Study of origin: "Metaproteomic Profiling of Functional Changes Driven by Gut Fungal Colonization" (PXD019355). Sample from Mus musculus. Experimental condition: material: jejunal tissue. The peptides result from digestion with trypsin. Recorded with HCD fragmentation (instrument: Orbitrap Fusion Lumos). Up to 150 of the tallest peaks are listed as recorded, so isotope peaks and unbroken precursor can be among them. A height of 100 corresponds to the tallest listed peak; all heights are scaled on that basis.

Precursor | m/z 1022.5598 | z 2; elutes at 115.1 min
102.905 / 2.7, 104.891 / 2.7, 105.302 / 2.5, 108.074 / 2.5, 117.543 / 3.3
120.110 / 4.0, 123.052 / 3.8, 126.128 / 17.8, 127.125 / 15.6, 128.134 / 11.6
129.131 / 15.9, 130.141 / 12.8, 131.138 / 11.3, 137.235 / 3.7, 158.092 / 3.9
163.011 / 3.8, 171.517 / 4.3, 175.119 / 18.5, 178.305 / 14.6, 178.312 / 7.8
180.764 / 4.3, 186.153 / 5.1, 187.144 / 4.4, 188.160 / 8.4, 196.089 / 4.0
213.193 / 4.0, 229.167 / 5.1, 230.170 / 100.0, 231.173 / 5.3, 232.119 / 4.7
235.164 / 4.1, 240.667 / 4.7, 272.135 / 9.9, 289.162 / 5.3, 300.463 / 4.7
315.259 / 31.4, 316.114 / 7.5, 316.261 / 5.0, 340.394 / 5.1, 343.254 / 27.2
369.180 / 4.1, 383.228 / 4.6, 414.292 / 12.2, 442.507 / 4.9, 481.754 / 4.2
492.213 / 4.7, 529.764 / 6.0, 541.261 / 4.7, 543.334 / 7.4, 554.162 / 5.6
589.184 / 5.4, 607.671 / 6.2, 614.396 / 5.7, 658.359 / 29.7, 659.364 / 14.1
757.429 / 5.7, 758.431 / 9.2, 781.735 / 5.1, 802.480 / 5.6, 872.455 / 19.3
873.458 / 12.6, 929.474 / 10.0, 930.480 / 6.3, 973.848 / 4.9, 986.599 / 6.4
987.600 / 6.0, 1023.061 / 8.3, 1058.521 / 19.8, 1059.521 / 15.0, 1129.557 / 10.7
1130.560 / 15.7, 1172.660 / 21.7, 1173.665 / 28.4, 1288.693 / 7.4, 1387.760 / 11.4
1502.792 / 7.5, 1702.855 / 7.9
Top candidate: [TMT6plex]-IAEDVDGEALSTLVLNR
Confidence: almost certain, 99%
Runners-up: none in contention
Modifications: a TMT 6/10/11-plex tag on the N-terminus; Molecular formula: C85[13C]4H151N22[15N]O31; Share of listed intensity explained: 69%; Bonds covered: 13 of 16; Protein: 60 kDa heat shock protein, mitochondrial (Hspd1, P63038); Organism: Mus musculus; Observed mass: 2043.105 Da; Order taken from the database: S11-T12, L13-L15
Explained peaks: [(126.128, "reporter ion"), (127.125, "reporter ion"), (128.134, "reporter ion"), (129.131, "reporter ion"), (130.141, "reporter ion"), (131.138, "reporter ion"), (158.092, "y1-NH3"), (175.119, "y1"), (230.170, "whole tag"), (231.173, "whole tag isotope"), (272.135, "y2-NH3"), (289.162, "y2"), (315.259, "a1"), (316.114, "internal AED"), (316.261, "a1 isotope"), (343.254, "b1"), (414.292, "b2"), (543.334, "b3"), (614.396, "y5"), (658.359, "b4"), (659.364, "b4 isotope"), (757.429, "b5"), (802.480, "y7"), (872.455, "b6"), (873.458, "b6 isotope"), (929.474, "b7"), (930.480, "b7 isotope"), (986.599, "y9"), (987.600, "y9 isotope"), (1058.521, "b8"), (1059.521, "b8 isotope"), (1129.557, "b9"), (1172.660, "y11"), (1173.665, "y11 isotope")]